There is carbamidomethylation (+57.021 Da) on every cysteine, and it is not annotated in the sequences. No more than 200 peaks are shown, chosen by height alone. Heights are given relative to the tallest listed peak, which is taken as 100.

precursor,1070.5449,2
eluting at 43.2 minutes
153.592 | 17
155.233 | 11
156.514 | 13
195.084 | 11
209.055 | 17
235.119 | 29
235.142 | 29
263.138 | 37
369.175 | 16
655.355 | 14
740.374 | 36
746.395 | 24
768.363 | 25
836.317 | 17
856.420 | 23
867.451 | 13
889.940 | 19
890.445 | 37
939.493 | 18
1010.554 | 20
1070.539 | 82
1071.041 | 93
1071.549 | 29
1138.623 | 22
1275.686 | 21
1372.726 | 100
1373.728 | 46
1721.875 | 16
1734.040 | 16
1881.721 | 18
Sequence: VYVGPDHPHQAQRPEPISL - almost certain
Formula: C96H146N28O28; Theoretical neutral mass: 2139.0861 Da; Matched intensity: 85%; Backbone bonds with an ion: 9 of 18; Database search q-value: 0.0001; Source protein: Large ribosomal subunit protein uL13 (rplM, A0A0K2GC42); Species: Nitrospira moscoviensis; Measured neutral mass: 2139.075 Da
Peak identities: 655.36: y(6); 1010.55: y(9) +AQR; 1138.62: y(10) +Q; 1275.69: y(11) +H; 1372.73: y(12) +P; 1721.88: y(15) +PDH; 889.94: y(16) 2+ +G; 939.49: y(17) 2+ +V; 263.14: b(2) +VY; 768.36: b(7); 856.42: b(15) 2+; 746.40: y(13)-H2O 2+; 235.14: a(2); 740.37: a(7); 1070.54: parent 2+; 235.12: internal HP; 369.18: internal VGPD; 890.45: y(16) 2+ M+1; 1071.04: parent 2+ M+1; 1071.55: parent 2+ M+2; 1373.73: y(12) M+1

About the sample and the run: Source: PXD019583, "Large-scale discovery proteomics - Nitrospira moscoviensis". Sample source (organism): Nitrospira moscoviensis. Conditions of this sample: run type: fraction series; strain: M-1; genome: NZ_CP011801.1; material: cells; medium: NOB mineral salts medium with nitrite; setting: membrane bioreactor, steady state; extract: soluble protein fraction, high pH reversed-phase fractionated; fraction: high pH fraction 4. Enzyme: trypsin. Acquisition instrument: Q Exactive.